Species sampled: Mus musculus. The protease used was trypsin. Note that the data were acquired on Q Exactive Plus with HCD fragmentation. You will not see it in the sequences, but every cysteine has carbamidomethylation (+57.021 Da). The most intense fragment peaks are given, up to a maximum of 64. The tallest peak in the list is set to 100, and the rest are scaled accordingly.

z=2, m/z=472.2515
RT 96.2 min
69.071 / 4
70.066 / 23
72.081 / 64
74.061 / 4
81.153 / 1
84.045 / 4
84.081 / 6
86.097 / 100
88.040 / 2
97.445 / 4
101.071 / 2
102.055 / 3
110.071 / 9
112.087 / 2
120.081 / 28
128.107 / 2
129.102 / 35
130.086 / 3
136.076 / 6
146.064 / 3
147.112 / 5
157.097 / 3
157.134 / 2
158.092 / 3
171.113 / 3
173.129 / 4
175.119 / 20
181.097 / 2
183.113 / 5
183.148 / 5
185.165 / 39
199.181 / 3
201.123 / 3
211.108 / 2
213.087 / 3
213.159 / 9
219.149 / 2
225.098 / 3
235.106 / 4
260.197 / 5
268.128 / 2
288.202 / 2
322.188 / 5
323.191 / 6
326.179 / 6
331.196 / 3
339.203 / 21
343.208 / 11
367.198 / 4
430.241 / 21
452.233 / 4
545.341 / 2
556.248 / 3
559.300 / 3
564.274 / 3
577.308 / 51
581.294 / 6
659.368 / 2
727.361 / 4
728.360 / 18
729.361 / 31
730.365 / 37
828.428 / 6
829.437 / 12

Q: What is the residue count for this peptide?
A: It contains 9 residues.

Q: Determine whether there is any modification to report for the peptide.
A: Yes, namely cyclisation to pyroglutamate on the N-terminus.

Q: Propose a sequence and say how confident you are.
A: (pyro)-QVGVFSPAR
Estimated confidence: 98%
Close rivals: -

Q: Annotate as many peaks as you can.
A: 175.119 -> y1, 343.208 -> y3, 430.241 -> y4, 577.308 -> y5, 211.108 -> b2, 268.128 -> b3, 367.198 -> b4, 158.092 -> y1-NH3, 326.179 -> y3-NH3, 559.300 -> y5-H2O, 84.045 -> a1, 183.113 -> a2, 339.203 -> a4, 70.066 -> P immonium, 72.081 -> V immonium, 101.071 -> Q immonium, 112.087 -> R-NH3 immonium, 120.081 -> F immonium

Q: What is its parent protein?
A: [F-actin]-monooxygenase MICAL3 (Mical3, Q8CJ19), residues 1162 to 1170.

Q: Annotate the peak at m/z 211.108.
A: For m/z 211.108, the assignment is b2: the first 2 residues (QV), charge 1+.

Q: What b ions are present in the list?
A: b2, b3 and b4.

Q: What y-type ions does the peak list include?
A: y1, y3, y4 and y5.